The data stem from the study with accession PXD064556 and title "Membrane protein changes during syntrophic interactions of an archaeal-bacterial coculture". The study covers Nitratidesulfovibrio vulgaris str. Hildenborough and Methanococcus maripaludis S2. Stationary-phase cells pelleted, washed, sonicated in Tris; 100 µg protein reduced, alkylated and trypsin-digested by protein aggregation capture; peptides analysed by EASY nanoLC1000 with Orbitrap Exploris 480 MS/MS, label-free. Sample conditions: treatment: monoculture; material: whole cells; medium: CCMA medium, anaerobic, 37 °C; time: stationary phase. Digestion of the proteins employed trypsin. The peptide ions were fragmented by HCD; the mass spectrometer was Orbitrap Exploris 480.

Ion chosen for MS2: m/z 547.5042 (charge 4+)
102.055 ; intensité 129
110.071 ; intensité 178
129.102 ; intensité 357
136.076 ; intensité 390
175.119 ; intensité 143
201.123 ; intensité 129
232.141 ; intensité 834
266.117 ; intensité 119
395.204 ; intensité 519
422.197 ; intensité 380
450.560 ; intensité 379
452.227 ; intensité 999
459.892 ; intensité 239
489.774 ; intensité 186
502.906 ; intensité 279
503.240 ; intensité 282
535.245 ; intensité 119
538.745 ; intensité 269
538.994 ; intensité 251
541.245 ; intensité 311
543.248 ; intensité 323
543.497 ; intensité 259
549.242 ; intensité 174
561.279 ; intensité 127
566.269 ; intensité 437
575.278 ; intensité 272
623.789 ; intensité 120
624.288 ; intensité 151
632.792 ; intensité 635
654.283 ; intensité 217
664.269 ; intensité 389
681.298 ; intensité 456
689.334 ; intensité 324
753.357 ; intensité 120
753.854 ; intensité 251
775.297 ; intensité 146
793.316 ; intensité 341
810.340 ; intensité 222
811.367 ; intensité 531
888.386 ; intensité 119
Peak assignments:
ion	m/z
y1 +R	175.119
y2 +G	232.141
y3 +Y	395.204
y4 +G	452.227
y5 +N	566.269
y6 +D	681.298
y7 +E	810.340
b6	654.283
b7 +V	753.357
b10^2+ +KMH	575.278
b11^2+ +D	632.792
b11^3+	422.197
b12^2+ +L	689.334
b12^3+	459.892
b13^2+ +E	753.854
b13^3+	502.906
b14^2+ +D	811.367
b14^3+	541.245
y5-17	549.242
y6-17	664.269
y7-17	793.316
b11-18^2+	623.789
b16-17^2+	888.386
precursor-17^4+	543.248
immonium E	102.055
immonium H	110.071
immonium Y	136.076
b13^3+ M+1	503.240
precursor-17^4+ M+1	543.497
b11-18^2+ M+1	624.288
Sequences that fit:
1. DGSHKEVKMHDLEDNGYGR	0.99
Modified residues: none | Molecular formula: C90H139N29O33S | Calculated monoisotopic mass: 2185.9811 Da | Precursor error: +3.0 ppm | Explained intensity: 83% | Bonds covered: 11 of 18 | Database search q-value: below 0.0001 | Protein: F420-dependent formate dehydrogenase 1 subunit beta (fdhB1, Q6LXQ2) | Order taken from the database: D1-E6, K8-H10